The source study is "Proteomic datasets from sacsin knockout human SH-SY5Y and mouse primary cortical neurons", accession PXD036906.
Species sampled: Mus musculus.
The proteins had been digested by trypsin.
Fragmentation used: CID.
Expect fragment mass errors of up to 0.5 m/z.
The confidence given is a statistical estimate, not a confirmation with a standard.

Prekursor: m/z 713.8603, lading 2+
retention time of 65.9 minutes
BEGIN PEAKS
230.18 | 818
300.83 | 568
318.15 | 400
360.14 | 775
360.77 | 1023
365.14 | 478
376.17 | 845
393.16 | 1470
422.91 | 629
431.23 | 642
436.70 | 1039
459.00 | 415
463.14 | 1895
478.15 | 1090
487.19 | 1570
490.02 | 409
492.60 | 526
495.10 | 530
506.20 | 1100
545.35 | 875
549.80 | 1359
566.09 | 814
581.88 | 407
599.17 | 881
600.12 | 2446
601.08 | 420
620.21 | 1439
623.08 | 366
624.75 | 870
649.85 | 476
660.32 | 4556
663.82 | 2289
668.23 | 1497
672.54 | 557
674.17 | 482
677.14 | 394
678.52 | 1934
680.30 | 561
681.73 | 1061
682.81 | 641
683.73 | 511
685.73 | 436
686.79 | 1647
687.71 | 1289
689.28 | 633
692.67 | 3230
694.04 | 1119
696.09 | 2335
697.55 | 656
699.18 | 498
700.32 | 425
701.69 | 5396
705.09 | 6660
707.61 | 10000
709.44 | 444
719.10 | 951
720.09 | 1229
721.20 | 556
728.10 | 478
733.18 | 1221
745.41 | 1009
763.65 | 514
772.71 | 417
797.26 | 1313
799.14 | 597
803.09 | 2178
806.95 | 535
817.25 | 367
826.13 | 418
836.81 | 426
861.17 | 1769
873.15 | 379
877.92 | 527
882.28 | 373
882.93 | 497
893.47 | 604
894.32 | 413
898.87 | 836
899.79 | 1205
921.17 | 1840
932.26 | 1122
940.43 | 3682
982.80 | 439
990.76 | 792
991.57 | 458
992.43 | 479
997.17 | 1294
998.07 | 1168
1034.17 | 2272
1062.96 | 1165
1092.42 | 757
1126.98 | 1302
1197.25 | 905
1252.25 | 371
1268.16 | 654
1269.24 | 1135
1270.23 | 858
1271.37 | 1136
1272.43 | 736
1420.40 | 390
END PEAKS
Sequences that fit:
  (+229.16)-YLNIQAC(+57.02)C(+57.02)R (prob. 0.99)
Chemical formula: C57[13C]4H100N17[15N]O17S2
Calculated monoisotopic mass: 1425.7060 Da
Intensity explained: 21%
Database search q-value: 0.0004
Protein: Leucine-rich repeat and calponin homology domain-containing protein 2 (Lrch2, Q3UMG5)
Location: 308-316
Species: Mus musculus
Order not fixed by the main ion series: none
Matched peaks: 495.10 is y3, 566.09 is y4, 694.04 is y5, 921.17 is y7, 1034.17 is y8, 393.16 is b1, 506.20 is b2, 620.21 is b3, 733.18 is b4, 861.17 is b5, 932.26 is b6, 1092.42 is b7, 1252.25 is b8, 677.14 is y5-NH3, 365.14 is a1, 478.15 is a2, 705.09 is precursor-H2O²⁺